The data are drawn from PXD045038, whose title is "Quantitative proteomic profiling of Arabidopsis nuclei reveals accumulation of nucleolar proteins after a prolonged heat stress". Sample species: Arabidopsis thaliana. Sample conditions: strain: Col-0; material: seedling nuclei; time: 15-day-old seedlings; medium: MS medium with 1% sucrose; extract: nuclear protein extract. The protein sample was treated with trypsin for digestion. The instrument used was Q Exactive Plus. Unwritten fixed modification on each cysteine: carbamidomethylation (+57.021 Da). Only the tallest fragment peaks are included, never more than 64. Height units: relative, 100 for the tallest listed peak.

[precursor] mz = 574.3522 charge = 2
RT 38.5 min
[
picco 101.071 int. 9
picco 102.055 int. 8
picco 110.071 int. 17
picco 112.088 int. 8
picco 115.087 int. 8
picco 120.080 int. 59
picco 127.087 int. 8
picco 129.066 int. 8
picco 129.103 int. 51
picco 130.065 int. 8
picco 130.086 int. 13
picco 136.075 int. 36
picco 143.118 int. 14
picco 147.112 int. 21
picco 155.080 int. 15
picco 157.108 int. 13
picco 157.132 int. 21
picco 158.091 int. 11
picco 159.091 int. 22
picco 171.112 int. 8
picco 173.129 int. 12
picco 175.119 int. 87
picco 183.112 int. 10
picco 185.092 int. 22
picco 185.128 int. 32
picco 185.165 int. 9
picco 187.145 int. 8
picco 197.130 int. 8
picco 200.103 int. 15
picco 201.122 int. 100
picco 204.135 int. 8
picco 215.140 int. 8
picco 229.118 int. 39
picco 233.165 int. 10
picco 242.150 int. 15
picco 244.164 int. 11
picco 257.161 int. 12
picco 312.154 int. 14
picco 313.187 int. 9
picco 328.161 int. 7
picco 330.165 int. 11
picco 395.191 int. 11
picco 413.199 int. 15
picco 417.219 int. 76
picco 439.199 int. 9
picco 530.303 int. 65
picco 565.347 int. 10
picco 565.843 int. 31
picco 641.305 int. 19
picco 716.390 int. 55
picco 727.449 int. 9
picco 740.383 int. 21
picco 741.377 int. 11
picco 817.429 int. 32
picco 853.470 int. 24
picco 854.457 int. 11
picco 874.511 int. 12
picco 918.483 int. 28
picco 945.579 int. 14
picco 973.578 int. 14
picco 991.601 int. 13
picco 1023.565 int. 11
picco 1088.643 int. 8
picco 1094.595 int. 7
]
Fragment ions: 175.119 y1, 991.601 y9, 727.449 b7, 874.511 b8, 973.578 b9, 157.108 y1-H2O, 158.091 y1-NH3, 257.161 y2-NH3, 565.347 precursor-H2O++, 565.843 precursor-NH3++, 112.088 imm(R-NH3), 120.080 imm(F)
Peptide call: RSGILLSFVR
Reliability: strong
Alternative assignments: -
Molecular formula: C52H90N16O13
Calculated mass: 1146.6873 Da
Error: +2.2 ppm
Intensity explained: 21%
Protein match: Small ribosomal subunit protein uS11c (rps11, P56802)
Protein positions: 111-120
Observed mass: 1146.690 Da
Residues the ladder does not order: S2-S7
Probable second peptide in the scan: DLTTWIGANR [z=2] - 229.118 b2, 330.165 b3, 417.219 y4, 530.303 y5, 716.390 y6, 817.429 y7, 918.483 y8